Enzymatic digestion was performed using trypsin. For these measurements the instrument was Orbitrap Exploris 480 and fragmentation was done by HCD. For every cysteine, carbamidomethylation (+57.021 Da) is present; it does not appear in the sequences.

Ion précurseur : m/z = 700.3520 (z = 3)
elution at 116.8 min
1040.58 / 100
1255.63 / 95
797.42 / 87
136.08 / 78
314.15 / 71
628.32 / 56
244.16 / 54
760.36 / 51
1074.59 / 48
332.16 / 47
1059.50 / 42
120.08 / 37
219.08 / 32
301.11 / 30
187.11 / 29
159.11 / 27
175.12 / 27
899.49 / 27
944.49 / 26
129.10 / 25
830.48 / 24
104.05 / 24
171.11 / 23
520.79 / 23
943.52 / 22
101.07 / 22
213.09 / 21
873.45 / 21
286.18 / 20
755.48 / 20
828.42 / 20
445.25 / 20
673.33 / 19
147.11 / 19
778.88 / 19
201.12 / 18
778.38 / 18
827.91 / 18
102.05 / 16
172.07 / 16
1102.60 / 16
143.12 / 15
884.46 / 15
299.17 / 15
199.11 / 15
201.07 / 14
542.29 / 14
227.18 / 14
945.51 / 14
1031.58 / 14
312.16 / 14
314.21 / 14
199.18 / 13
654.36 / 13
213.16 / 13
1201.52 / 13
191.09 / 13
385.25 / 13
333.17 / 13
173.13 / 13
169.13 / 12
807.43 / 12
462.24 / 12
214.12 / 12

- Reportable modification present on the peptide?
  No reportable modification.

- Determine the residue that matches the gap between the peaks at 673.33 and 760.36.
  Delta = 87.03; match: serine (S) (residue mass 87.03).

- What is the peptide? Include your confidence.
  MSILVNGEPVDALSMMVHR
Conf.: 99%
Alternative assignments: -

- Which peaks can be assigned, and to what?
  175.12 is y1; 542.29 is y4; 673.33 is y5; 760.36 is y6; 873.45 is y7; 944.49 is y8; 1059.50 is y9; 1255.63 is y11; 628.32 is y11 2+; 778.38 is y14 2+; 827.91 is y15 2+; 884.46 is y16 2+; 219.08 is b2; 332.16 is b3; 445.25 is b4; 201.07 is b2-H2O; 314.15 is b3-H2O; 191.09 is a2; 301.11 is internal NGE; 312.16 is internal PVD; 314.21 is internal SIL; 102.05 is E immonium; 104.05 is M immonium; 778.88 is y14 2+ isotope

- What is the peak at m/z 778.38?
  The ion at m/z 778.38 is y14 2+, corresponding to the last 14 residues (NGEPVDALSMMVHR), charge 2+.

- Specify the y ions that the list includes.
  y1, y4, y5, y6, y7, y8, y9, y11, y14, y15 and y16.